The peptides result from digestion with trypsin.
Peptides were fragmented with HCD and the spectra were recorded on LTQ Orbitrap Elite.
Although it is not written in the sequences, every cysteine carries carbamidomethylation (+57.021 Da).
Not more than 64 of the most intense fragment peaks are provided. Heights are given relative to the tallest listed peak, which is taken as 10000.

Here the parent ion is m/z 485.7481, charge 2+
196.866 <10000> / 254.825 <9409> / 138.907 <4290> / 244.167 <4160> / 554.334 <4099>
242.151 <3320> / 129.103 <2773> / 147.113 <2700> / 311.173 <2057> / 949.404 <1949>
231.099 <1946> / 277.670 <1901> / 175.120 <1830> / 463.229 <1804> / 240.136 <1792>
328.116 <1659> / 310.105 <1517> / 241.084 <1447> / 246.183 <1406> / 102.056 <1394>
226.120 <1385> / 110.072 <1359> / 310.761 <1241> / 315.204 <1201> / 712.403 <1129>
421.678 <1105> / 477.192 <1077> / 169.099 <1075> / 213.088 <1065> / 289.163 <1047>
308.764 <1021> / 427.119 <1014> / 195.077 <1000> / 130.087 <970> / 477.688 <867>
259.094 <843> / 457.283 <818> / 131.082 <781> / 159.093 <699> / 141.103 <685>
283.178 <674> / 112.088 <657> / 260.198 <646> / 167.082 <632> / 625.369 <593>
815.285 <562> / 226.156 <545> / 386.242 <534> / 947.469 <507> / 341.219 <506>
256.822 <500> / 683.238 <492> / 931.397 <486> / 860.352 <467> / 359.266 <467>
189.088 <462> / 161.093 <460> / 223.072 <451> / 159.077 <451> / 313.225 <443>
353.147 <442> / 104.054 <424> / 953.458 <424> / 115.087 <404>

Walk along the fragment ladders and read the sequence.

Precursor m/z 485.7481, charge 2+, neutral mass 969.482 Da.

Beginning at water plus a proton (19.018), read the y ions from the C-terminus:
y1 147.113: +128.095 = K
y2 244.167: +97.054 = P
y3 315.204: +71.037 = A
y4 386.242: +71.038 = A
y5 457.283: +71.041 = A
y6 554.334: +97.051 = P
y7 625.369: +71.035 = A
y8 712.403: +87.034 = S
Mass difference, last y ion to MH+: 258.09 = a gap consistent with E + E

Result: {258.09}SAPAAAPK, incomplete where a mass is shown.

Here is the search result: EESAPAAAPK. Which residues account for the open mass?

EE weighs 258.085, for the gap of 258.09.
Total: 969.477 Da calculated, 969.482 Da from the precursor.

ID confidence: very strong, 99%
Assigned peaks: a1 at 102.056 | y1-H2O at 129.103 | y1-NH3 at 130.087 | y1 at 147.113 | y2-H2O at 226.156 | a2 at 231.099 | internal-APA at 240.136 | b2-H2O at 241.084 | y2 at 244.167 | b2 at 259.094 | y6²⁺ at 277.670 | internal-APAA at 311.173 | y3 at 315.204 | b3-H2O at 328.116 | y4 at 386.242 | y5 at 457.283 | y6 at 554.334 | y7 at 625.369 | y8 at 712.403